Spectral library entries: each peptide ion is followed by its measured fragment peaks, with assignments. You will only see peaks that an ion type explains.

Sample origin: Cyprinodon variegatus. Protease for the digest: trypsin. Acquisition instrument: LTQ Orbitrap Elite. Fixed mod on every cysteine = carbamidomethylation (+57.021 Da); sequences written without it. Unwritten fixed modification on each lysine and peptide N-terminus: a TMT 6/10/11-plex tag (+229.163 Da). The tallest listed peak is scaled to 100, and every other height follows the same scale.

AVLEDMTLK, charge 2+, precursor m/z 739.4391
230.170 100 whole tag
273.212 34 a1
301.207 63 b1
372.281 16 a2
376.276 35 y1
400.276 49 b2
489.360 14 y2
513.360 18 b3
590.406 11 y3
614.406 7 a4
642.403 12 b4
721.448 14 y4
757.430 51 b5
836.472 10 y5
860.475 6 a6
888.467 15 b6
947.511 4 y6-H2O
965.513 9 y6
971.502 5 b7-H2O
989.512 17 b7
1078.597 5 y7
1477.863 23 p
Probability: 0.99

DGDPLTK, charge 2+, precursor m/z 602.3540
230.170 55 whole tag
270.109 3 internal GDP
312.192 3 internal PLT
345.198 13 b1
374.223 2 a2
376.276 19 y1
402.219 6 b2
477.324 18 y2
499.236 2 b3-H2O
517.246 100 b3
590.408 5 y3
614.298 6 b4
669.447 2 y4-H2O
687.461 62 y4
699.387 6 a5
727.383 12 b5
800.434 2 a6
828.427 3 b6
859.508 7 y6
1203.705 54 p
Probability: 0.99

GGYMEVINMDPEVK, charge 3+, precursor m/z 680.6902
102.055 9 immonium E
104.053 5 immonium M
199.108 7 internal PE-CO
227.104 7 internal PE
230.170 18 whole tag
246.091 5 internal NM
351.225 4 y4 2+
376.276 24 y1
475.344 20 y2
479.282 10 a3
507.277 29 b3
604.387 18 y3
610.318 3 a4
638.317 23 b4
701.440 55 y4
739.366 22 a5
767.359 100 b5
816.468 5 y5
838.429 13 a6
866.428 31 b6
1093.551 4 b8
Probability: 0.99